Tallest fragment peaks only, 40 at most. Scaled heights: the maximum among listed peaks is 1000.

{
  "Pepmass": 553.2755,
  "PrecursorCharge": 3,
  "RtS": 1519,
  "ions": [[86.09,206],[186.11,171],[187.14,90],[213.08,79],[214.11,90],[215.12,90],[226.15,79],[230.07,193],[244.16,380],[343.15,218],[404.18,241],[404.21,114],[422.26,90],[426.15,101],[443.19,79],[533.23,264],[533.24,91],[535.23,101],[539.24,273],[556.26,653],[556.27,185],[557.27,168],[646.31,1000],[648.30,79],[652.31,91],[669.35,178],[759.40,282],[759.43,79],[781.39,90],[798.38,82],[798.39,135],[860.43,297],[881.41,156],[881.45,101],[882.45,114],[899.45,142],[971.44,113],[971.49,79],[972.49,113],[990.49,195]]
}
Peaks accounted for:
533.24,y4
646.31,y5 +L
759.40,y6 +L
443.19,b4
556.27,b5 +L
669.35,b6 +L
798.39,b7 +E
899.45,b8 +T
971.49,y8-H2O
972.49,y8-NH3
539.24,b5-NH3
881.45,b8-H2O
882.45,b8-H2O 13C
Potential peptides:
- [Carbamidomethyl]-GVDNLLETLLEC[Carbamidomethyl]PK (leaning)
- GVD[Carbamidomethyl]NLLETLLEC[Carbamidomethyl]PK (doubtful)
Too few site-determining ions to place the modification firmly.

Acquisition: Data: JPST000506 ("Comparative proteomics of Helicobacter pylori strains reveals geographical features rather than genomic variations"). Recorded for this sample: organism: Helicobacter pylori. Protease used: trypsin.